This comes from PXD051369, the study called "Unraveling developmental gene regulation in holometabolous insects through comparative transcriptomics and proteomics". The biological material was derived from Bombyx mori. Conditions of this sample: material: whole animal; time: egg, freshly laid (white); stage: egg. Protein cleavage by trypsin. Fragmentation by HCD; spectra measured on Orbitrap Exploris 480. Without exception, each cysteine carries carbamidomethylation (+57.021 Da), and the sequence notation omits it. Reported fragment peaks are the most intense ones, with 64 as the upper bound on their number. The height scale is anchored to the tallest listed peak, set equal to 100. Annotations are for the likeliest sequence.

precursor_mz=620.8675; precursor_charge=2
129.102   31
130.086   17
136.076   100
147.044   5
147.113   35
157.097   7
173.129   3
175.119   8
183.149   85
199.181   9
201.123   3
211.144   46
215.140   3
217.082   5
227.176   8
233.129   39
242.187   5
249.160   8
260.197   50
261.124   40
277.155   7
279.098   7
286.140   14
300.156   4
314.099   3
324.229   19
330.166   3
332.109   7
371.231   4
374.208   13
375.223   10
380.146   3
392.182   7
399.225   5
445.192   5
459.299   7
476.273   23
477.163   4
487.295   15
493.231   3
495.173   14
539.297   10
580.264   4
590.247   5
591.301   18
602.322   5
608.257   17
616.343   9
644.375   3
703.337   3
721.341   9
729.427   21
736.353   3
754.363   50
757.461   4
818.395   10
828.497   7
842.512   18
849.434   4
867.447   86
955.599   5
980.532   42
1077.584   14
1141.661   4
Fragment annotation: [(175.12, "y1 +R"), (487.30, "y4 +VVN"), (616.34, "y5 +E"), (729.43, "y6 +L"), (842.51, "y7 +I"), (955.60, "y8 +I"), (1141.66, "y10 +GE"), (157.10, "b2 +VG"), (286.14, "b3 +E"), (399.23, "b4 +I"), (129.10, "a2"), (371.23, "a4")]
Best match: VGEIILEVVNR (prob. 90%)
Modified residues: none; Molecular formula: C55H97N15O17; Precursor error: +1.4 ppm; Matched intensity: 14%